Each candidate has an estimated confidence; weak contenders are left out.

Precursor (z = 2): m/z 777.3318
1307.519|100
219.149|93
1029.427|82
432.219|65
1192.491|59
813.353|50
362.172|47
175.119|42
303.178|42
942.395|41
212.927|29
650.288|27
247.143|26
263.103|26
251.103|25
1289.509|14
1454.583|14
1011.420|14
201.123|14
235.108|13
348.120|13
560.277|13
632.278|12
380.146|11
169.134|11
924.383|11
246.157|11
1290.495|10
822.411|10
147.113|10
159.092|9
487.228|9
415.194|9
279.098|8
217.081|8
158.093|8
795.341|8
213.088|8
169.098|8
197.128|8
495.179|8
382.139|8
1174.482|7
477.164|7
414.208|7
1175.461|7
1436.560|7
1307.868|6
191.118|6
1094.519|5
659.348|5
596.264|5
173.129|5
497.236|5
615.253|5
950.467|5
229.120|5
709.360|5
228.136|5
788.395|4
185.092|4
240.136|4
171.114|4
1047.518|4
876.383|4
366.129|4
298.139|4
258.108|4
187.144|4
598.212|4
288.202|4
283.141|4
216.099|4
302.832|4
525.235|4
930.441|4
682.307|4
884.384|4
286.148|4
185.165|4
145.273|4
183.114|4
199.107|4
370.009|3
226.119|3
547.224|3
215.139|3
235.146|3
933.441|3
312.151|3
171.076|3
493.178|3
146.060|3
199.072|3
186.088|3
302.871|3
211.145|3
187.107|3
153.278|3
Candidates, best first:
1. VFDYSEYW[+31.9898]EGAR 90%
Mods: dioxidation on W8
Formula: C71H92N16O24
Precursor mass error: +1.3 ppm
Share of listed intensity explained: 75%
Backbone bonds with an ion: 11 of 11
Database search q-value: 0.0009
Explained peaks: {"158.093": "y1-NH3", "159.092": "immonium W", "175.119": "y1", "199.072": "internal-SE-H2O", "217.081": "internal-SE", "219.149": "a2", "235.108": "internal-FD-CO", "246.157": "y2", "247.143": "b2", "251.103": "internal-YS", "258.108": "internal-EGA", "263.103": "internal-FD", "279.098": "internal-DY", "286.148": "y3-NH3", "303.178": "y3", "348.120": "internal-W[+31.9898]E", "362.172": "b3", "366.129": "internal-DYS", "380.146": "internal-YSE", "382.139": "internal-YW[+31.9898]", "414.208": "y4-H2O", "415.194": "y4-NH3", "432.219": "y4", "497.236": "a4", "525.235": "b4", "598.212": "internal-SEYW[+31.9898]", "632.278": "y5-H2O", "650.288": "y5", "795.341": "y6-H2O", "813.353": "y6", "924.383": "y7-H2O", "942.395": "y7", "1011.420": "y8-H2O", "1029.427": "y8", "1174.482": "y9-H2O", "1175.461": "y9-NH3", "1192.491": "y9", "1289.509": "y10-H2O", "1290.495": "b10-H2O", "1307.519": "y10", "1454.583": "y11"}

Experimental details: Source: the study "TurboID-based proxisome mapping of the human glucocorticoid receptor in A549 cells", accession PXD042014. Organism of origin: Homo sapiens. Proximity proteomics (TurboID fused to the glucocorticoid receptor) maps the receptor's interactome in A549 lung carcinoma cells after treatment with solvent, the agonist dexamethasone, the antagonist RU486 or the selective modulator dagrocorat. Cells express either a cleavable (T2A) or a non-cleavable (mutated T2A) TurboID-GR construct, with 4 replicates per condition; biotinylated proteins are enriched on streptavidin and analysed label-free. Recorded for this sample: strain: A549; material: cells; extract: streptavidin pull-down of biotinylated proteins. Digested with trypsin. MS/MS on Q Exactive HF, fragmentation by HCD.